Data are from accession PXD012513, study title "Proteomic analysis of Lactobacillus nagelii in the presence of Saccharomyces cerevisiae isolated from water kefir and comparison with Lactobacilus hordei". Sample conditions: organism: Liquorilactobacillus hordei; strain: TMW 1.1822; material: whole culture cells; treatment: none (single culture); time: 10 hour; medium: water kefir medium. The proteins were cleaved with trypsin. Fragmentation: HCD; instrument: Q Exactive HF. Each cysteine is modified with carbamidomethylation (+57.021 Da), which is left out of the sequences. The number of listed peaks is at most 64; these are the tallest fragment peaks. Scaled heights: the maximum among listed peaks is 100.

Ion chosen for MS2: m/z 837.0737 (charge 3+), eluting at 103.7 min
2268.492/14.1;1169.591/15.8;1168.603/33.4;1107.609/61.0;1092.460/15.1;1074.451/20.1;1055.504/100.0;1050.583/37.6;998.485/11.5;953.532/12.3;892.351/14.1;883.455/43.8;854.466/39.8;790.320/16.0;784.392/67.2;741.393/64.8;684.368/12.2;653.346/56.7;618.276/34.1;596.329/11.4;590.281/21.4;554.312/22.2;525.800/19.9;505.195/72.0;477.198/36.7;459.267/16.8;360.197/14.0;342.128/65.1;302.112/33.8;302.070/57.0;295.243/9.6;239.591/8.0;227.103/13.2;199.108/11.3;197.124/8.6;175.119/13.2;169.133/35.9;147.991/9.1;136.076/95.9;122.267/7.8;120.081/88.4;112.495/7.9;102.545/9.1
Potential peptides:
1) YPDCQIDLSYFGPVIGTHLGEK (confidence 0.90)
Mods: only the fixed ones; Elemental formula: C114H169N27O35S; Share of listed intensity explained: 37%; Protein match: Fatty acid-binding protein DegV (BSQ49_06210, A0A3Q8CKB1); Residues: 254-275; Residues whose order the peaks leave open: Y1-D7, L8-S9, Y10-F11, T17-K22
Ions assigned: {"immonium Y": 136.076, "immonium F": 120.081, "y7": 741.393, "y11": 1107.609, "y8": 854.466, "y10": 1050.583, "y11++": 554.312, "b9-H2O": 1074.451, "y10++": 525.800, "b9": 1092.460, "b7": 892.351, "y9": 953.532, "y6": 684.368}